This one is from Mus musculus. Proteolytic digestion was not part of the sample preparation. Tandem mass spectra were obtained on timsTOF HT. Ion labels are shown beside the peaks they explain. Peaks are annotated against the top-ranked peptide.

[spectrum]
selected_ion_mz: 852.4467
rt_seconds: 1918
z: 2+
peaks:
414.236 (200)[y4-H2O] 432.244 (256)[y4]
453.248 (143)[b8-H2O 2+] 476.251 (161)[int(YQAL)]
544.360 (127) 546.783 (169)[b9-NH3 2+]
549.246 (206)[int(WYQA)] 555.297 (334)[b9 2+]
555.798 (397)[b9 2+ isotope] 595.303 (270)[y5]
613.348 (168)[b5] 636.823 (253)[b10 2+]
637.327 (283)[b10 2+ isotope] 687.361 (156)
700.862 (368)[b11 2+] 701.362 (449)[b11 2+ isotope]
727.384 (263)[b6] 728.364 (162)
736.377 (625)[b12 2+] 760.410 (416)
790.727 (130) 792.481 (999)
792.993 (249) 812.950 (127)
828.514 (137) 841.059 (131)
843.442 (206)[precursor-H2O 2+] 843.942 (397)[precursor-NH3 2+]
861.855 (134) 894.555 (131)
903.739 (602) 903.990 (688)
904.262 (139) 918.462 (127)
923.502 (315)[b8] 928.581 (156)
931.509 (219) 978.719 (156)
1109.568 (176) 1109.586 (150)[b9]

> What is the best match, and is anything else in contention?
TIQNRNPVWYQALT (confidence 0.99)

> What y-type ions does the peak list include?
y4 and y5.

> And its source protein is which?
Importin-7 (Ipo7, Q9EPL8), residues 968 to 981.

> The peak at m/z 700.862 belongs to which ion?
The peak at m/z 700.862 is the ion b11 2+, which here means the first 11 residues (TIQNRNPVWYQ), charge 2+.